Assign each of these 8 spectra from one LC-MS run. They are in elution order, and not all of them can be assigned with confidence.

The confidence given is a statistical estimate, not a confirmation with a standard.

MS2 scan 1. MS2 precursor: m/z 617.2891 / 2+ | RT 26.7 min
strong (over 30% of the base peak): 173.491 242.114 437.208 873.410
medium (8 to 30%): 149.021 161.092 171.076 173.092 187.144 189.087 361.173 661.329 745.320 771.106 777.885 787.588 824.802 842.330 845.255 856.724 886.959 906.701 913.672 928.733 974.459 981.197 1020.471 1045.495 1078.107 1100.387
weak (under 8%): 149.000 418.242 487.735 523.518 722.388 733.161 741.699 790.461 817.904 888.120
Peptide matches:
  STATPDQDRDK, near certain, 99%
Mods: none; Error: +0.3 ppm; Matched intensity: 46%; Backbone bonds with an ion: 5 of 10; Measured neutral mass: 1232.564 Da
Explained peaks: a2 = 161.092; b2-H2O = 171.076; internal TA = 173.092; b2 = 189.087; b3-H2O = 242.114; b4 = 361.173; y3 = 418.242; y7++ = 437.208; y8++ = 487.735; y5 = 661.329; y7 = 873.410; y8 = 974.459; y9 = 1045.495

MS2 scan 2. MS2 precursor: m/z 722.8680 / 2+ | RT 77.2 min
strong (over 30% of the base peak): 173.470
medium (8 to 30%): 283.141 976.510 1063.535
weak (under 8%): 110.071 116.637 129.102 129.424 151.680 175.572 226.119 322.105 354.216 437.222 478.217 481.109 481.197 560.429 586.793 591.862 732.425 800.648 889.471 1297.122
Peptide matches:
  GPQVSSALNLDTS[Formyl]K, long shot, 30%
  GPQVSSALNLDT[Formyl]SK, long shot, 10%
  anything else, toss-up, 60%
Same sequence; the site is what is uncertain.
Measured neutral mass: 1443.721 Da
Explained peaks (best match): y1-H2O = 129.102; b3 = 283.141; y4 = 478.217; y8 = 889.471; y9 = 976.510; y10 = 1063.535

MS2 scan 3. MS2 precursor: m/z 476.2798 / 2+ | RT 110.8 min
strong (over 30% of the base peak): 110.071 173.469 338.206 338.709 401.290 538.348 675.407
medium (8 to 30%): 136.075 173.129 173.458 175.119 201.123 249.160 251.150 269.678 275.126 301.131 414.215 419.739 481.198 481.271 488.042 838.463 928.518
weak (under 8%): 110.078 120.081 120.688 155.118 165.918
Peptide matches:
  IYHHLLR, near certain, 98%
Mods: none; Error: +0.0 ppm; Matched intensity: 61%; Backbone bonds with an ion: 5 of 6; Measured neutral mass: 950.545 Da
Explained peaks: immonium H = 110.071; immonium Y = 136.075; y1 = 175.119; a2 = 249.160; internal HL = 251.150; y4++ = 269.678; internal HH = 275.126; internal YH = 301.131; y5++ = 338.206; y3 = 401.290; b3 = 414.215; y6++ = 419.739; y4 = 538.348; y5 = 675.407; y6 = 838.463

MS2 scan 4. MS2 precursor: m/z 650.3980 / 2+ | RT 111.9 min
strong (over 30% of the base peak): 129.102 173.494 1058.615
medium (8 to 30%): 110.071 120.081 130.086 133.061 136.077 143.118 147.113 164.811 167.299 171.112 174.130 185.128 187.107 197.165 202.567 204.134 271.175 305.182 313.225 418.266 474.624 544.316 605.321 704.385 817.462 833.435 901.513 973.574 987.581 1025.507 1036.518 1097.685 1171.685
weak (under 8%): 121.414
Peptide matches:
  KLAVAS[Formyl]VTEILK, long shot, 30%
  KLAVASVT[Formyl]EILK, long shot, 10%
  anything else, toss-up, 60%
Same sequence; the site is what is uncertain.
Measured neutral mass: 1298.781 Da
Explained peaks (best match): y1-H2O = 129.102; y1-NH3 = 130.086; y1 = 147.113; b3 = 313.225; y7 = 817.462; y9 = 987.581; y10 = 1058.615; y11 = 1171.685

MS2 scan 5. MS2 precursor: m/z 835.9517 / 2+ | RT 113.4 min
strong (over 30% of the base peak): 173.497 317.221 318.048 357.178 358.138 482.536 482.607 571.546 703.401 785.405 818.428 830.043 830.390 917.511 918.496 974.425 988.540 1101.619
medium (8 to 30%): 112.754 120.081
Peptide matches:
  VNDQLIAVN[Deamidated]GESLLGK, very likely, 90%
Mods: deamidation on N9; Error: +0.1 ppm; Matched intensity: 48%; Backbone bonds with an ion: 6 of 15; Measured neutral mass: 1669.889 Da
Explained peaks: y3 = 317.221; internal DQL = 357.178; internal NDQ = 358.138; y7 = 703.401; y8 = 818.428; y9 = 917.511; y10 = 988.540; y11 = 1101.619

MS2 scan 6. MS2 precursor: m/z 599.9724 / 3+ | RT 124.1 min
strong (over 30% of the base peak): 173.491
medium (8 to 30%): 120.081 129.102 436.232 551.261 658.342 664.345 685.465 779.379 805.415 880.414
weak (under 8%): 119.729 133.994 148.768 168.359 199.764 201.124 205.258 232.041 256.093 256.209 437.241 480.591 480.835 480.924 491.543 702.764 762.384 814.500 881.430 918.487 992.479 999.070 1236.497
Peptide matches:
  KVSVEDFLTDLN[Deamidated]NFR, near certain, 98%
Mods: deamidation on N12; Error: +0.5 ppm; Matched intensity: 38%; Backbone bonds with an ion: 7 of 14; Measured neutral mass: 1796.895 Da
Explained peaks: immonium F = 120.081; y3 = 436.232; y4 = 551.261; b6 = 658.342; y5 = 664.345; y6 = 779.379; b7 = 805.415; y7 = 880.414; b8 = 918.487

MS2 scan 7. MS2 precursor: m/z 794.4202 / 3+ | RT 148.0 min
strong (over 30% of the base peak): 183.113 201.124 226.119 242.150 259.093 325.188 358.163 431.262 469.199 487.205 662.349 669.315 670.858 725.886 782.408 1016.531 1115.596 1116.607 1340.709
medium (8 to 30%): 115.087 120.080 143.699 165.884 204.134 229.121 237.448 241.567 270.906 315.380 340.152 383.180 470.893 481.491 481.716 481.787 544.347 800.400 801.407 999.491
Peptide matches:
  EVEEISLLQPQVEES[Formyl]VLNLGK, very likely, 85%
  anything else, long shot, 15%
Mods: formylation on S15; Error: +0.6 ppm; Matched intensity: 71%; Backbone bonds with an ion: 10 of 20; Measured neutral mass: 2380.239 Da
Explained peaks: a2 = 201.124; y2 = 204.134; internal QP = 226.119; b2 = 229.121; internal LQ = 242.150; internal EE = 259.093; internal PQV = 325.188; b3-H2O = 340.152; b3 = 358.163; y4 = 431.262; b4-H2O = 469.199; b4 = 487.205; y5 = 544.347; y12-NH3++ = 662.349; b6-H2O = 669.315; y12++ = 670.858; y13-H2O++ = 725.886; b7 = 800.400; y9 = 1016.531; y10 = 1115.596; y10 iso1 = 1116.607; y12 = 1340.709

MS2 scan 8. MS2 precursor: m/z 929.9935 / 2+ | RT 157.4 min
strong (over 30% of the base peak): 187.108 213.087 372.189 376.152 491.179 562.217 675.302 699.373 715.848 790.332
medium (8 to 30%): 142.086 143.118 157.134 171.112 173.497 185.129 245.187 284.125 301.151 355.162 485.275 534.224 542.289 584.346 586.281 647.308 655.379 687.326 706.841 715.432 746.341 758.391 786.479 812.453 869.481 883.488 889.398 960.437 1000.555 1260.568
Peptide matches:
  LAPDYDALDVANK[Carboxymethyl]IGII, long shot, 35%
  anything else, likely, 65%
Measured neutral mass: 1857.972 Da
Explained peaks: a2 = 157.134; b2 = 185.129; y2 = 245.187; y11-NH3++ = 584.346; a6 = 647.308; b6 = 675.302; y6 = 715.432; b7 = 746.341; y7 = 786.479; y9 = 1000.555

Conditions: Biological source: Homo sapiens. Recorded for this sample: material: immortalized podocytes, streptavidin pulldown. Digestion protease: trypsin. Spectra from Orbitrap Fusion.